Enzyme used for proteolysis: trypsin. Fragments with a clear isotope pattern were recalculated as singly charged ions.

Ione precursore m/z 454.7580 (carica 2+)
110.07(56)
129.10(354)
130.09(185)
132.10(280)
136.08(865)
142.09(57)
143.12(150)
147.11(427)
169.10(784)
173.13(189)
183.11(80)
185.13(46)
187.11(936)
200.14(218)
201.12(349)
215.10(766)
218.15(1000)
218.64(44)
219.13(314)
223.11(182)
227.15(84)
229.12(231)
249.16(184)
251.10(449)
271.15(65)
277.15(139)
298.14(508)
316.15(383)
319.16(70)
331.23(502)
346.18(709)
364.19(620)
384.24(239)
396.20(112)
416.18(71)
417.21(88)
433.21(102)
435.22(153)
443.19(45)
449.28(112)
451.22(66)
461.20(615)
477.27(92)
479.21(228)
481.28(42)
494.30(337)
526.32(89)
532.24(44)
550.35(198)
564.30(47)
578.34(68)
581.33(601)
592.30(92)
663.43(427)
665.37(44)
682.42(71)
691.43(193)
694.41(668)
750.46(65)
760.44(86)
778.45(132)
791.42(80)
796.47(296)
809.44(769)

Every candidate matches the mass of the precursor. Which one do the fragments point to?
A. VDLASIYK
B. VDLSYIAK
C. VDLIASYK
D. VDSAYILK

B, that is, VDLSYIAK. Matched b and y ions stand at 5 for A, 8 for B, 5 for C and 4 for D.

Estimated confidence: 99%
Peak annotations:
147.11,y1
218.15,y2
331.23,y3
494.30,y4
581.33,y5
694.41,y6
809.44,y7
215.10,b2
129.10,y1-18
130.09,y1-17
200.14,y2-18
201.12,y2-17
477.27,y4-17
564.30,y5-17
791.42,y7-18
187.11,a2
185.13,int. IA
223.11,int. SY-28
229.12,int. DL
249.16,int. YI-28
251.10,int. SY
277.15,int. YI
298.14,int. DLS-18
316.15,int. DLS
346.18,int. LSY-18
364.19,int. LSY
435.22,int. SYIA
479.21,int. DLSY
136.08,Y immonium